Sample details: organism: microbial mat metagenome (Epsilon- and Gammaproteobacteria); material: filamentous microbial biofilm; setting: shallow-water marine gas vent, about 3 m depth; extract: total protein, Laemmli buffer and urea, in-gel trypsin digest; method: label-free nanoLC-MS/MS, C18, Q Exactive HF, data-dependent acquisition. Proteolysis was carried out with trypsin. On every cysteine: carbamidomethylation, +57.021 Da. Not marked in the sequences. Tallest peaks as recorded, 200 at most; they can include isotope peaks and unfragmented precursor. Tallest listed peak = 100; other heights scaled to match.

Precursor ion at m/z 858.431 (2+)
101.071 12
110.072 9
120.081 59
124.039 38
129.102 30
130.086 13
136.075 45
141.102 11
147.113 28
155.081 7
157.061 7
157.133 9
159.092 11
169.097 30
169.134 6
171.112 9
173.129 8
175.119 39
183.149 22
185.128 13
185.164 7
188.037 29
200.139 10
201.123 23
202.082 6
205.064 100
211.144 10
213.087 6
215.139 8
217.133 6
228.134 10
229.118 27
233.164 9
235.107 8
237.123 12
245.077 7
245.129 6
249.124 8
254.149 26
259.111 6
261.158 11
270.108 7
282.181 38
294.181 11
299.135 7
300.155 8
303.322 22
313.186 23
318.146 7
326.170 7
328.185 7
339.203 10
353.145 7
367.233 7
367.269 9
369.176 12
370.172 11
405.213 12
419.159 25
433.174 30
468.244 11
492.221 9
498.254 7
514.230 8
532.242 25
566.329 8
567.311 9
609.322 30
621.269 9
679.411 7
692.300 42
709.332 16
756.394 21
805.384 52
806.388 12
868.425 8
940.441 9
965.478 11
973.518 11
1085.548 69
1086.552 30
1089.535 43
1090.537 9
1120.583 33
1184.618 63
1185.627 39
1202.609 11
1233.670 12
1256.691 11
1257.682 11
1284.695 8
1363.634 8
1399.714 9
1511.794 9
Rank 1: GM(ox)LDVVSELFSVEFK - firm, 99%
Chemical formula: C78H122N16O25S; Theoretical neutral mass: 1714.8488 Da; Bond coverage: 9 of 14; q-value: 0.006; Neutral mass: 1714.847 Da
Peak assignments: 147.11 y1 | 294.18 y2 | 609.32 y5 | 756.39 y6 | 1085.55 y9 | 1184.62 y10 | 1511.79 y13 | 205.06 b2 | 318.15 b3 | 433.17 b4 | 532.24 b5 | 129.10 y1-H2O | 130.09 y1-NH3 | 405.21 y3-H2O | 254.15 b3-CH4SO | 369.18 b4-CH4SO | 468.24 b5-CH4SO | 514.23 b5-H2O | 567.31 b6-CH4SO | 1089.54 b10-H2O | 328.19 int(LDV) | 120.08 imm(F) | 1086.55 y9+i | 1090.54 b10-H2O+i | 1185.63 y10+i